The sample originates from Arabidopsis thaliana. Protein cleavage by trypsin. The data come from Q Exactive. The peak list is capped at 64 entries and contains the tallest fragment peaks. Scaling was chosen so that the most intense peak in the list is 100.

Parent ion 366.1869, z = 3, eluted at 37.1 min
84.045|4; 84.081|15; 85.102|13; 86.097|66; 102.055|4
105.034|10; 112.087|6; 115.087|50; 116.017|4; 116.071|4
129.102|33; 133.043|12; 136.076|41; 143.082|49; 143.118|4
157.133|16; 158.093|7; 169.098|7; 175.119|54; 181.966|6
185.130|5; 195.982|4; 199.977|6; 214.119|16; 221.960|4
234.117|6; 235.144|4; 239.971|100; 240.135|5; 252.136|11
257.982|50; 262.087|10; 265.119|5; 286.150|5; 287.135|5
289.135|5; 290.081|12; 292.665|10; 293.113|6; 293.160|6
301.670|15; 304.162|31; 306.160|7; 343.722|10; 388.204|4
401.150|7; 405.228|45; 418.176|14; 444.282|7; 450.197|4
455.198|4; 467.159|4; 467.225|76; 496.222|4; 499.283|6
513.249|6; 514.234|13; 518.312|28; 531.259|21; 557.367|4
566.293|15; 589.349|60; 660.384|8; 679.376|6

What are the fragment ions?
175.119 is y1+ | 304.162 is y2+ | 467.225 is y3+ | 234.117 is y3++ | 566.293 is y4+ | 679.376 is y5+ | 290.081 is b2+ | 418.176 is b3+ | 531.259 is b4+ | 158.093 is y1-NH3+ | 286.150 is y2-H2O+ | 287.135 is y2-NH3+ | 450.197 is y3-NH3+ | 401.150 is b3-NH3+ | 513.249 is b4-H2O+ | 514.234 is b4-NH3+ | 133.043 is a1+ | 262.087 is a2+ | 84.045 is imm(E-H2O) | 84.081 is imm(K-NH3) | 86.097 is imm(L/I) | 102.055 is imm(E) | 112.087 is imm(R-NH3) | 136.076 is imm(Y)

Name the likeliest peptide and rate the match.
{"C[Carbamidomethyl]EKLVYER": "99%"}

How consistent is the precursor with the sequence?
The mass error is +0.5 ppm, as the calculated m/z is 366.1867.

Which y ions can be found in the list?
y1, y2, y3, y4 and y5.

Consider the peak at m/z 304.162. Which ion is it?
m/z 304.162 is y2+: the last 2 residues (ER), charge 1+.

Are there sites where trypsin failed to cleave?
n = 1; after K3.